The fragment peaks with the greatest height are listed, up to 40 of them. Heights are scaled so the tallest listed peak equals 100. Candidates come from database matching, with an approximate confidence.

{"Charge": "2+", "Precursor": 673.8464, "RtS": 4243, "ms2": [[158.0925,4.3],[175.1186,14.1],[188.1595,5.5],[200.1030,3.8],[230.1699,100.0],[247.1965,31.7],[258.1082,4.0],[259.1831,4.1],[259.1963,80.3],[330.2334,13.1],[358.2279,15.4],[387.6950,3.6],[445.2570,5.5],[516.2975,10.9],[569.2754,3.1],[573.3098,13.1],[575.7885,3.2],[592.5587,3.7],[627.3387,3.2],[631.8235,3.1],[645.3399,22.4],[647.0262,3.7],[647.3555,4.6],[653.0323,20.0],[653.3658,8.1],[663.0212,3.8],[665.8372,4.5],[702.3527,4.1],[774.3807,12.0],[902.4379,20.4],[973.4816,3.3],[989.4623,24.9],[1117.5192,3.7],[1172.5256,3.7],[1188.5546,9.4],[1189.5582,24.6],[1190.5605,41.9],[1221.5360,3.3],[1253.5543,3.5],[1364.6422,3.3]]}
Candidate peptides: {"(+229.16)-QSAEEQAQAR": "confident"}
Modified residues: a TMT 6/10/11-plex tag on the N-terminus; Calculated monoisotopic mass: 1345.6789 Da; Error: -0.5 ppm; Bonds covered: 8 of 9; Taxon: Homo sapiens; Neutral mass: 1345.678 Da
Fragment ions:
158.0925 → y1-NH3
175.1186 → y1
230.1699 → intact tag
330.2334 → a1
358.2279 → b1
445.2570 → b2
516.2975 → b3
573.3098 → y5
645.3399 → b4
702.3527 → y6
774.3807 → b5
902.4379 → b6
973.4816 → b7
989.4623 → y9

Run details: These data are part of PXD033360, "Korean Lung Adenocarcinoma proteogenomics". Source species: Homo sapiens. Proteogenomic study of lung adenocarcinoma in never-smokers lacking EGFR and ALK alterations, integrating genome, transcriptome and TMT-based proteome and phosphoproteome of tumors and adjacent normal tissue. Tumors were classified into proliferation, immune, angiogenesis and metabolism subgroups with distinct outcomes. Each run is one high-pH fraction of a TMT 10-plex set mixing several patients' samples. Sample details: material: lung tissue; clinical group: never-smoker lung adenocarcinoma without EGFR or ALK alteration; extract: tryptic peptides, high-pH reversed-phase fraction, global proteome; fraction: 22. The peptides result from digestion with trypsin. How were the spectra acquired? On Q Exactive, using HCD.